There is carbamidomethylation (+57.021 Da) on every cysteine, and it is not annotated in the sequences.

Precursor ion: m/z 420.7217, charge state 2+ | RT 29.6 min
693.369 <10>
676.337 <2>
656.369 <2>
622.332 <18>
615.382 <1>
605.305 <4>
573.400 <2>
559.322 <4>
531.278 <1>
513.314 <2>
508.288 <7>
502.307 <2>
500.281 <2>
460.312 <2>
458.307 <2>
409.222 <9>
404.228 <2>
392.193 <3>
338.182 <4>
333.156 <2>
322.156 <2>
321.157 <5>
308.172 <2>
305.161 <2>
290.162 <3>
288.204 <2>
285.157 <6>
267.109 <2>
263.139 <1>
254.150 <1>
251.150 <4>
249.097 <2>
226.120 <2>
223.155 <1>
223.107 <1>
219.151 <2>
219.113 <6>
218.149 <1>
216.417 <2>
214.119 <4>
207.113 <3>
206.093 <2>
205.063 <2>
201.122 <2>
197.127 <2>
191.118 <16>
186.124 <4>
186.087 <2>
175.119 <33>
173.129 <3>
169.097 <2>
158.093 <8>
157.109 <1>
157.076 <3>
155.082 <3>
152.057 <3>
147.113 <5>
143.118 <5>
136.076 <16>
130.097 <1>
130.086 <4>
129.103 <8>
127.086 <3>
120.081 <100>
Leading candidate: FANVAYR
Confidence in the match: 99%
Theoretical neutral mass: 839.4290 Da
Explained intensity: 73%
Backbone bonds with an ion: 6 of 6
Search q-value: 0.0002
Source protein: Adenylosuccinate lyase (purB, B4EVG0)
Residues: 184-190
Organism: Proteus mirabilis
Order not shown by the fragments: none
Fragment assignments:
693.369 <10> <y6>
676.337 <2> <y6-NH3>
656.369 <2> <?>
622.332 <18> <y5>
615.382 <1> <?>
605.305 <4> <y5-NH3>
573.400 <2> <?>
559.322 <4> <?>
531.278 <1> <?>
513.314 <2> <?>
508.288 <7> <y4>
502.307 <2> <?>
500.281 <2> <?>
460.312 <2> <?>
458.307 <2> <?>
409.222 <9> <y3>
404.228 <2> <?>
392.193 <3> <y3-NH3>
338.182 <4> <y2>
333.156 <2> <b3>
322.156 <2> <?>
321.157 <5> <y2-NH3>
308.172 <2> <?>
305.161 <2> <a3>
290.162 <3> <?>
288.204 <2> <?>
285.157 <6> <int(ANV)>
267.109 <2> <?>
263.139 <1> <?>
254.150 <1> <?>
251.150 <4> <?>
249.097 <2> <?>
226.120 <2> <?>
223.155 <1> <?>
223.107 <1> <?>
219.151 <2> <?>
219.113 <6> <b2>
218.149 <1> <?>
216.417 <2> <?>
214.119 <4> <int(NV)>
207.113 <3> <?>
206.093 <2> <?>
205.063 <2> <?>
201.122 <2> <?>
197.127 <2> <?>
191.118 <16> <a2>
186.124 <4> <int(NV-CO)>
186.087 <2> <int(AN)>
175.119 <33> <y1>
173.129 <3> <?>
169.097 <2> <?>
158.093 <8> <y1-NH3>
157.109 <1> <y1-H2O>
157.076 <3> <?>
155.082 <3> <?>
152.057 <3> <?>
147.113 <5> <?>
143.118 <5> <?>
136.076 <16> <Imm-Y>
130.097 <1> <?>
130.086 <4> <?>
129.103 <8> <?>
127.086 <3> <?>
120.081 <100> <Imm-F>

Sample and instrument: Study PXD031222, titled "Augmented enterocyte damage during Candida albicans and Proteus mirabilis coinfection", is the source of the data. The study's record names Candida albicans and Proteus mirabilis HI4320. Experimental condition: strain: HI4320; medium: KBM cell culture medium; treatment: none (unconditioned medium); time: 5 h. Digest: trypsin. Instrument | Q Exactive HF.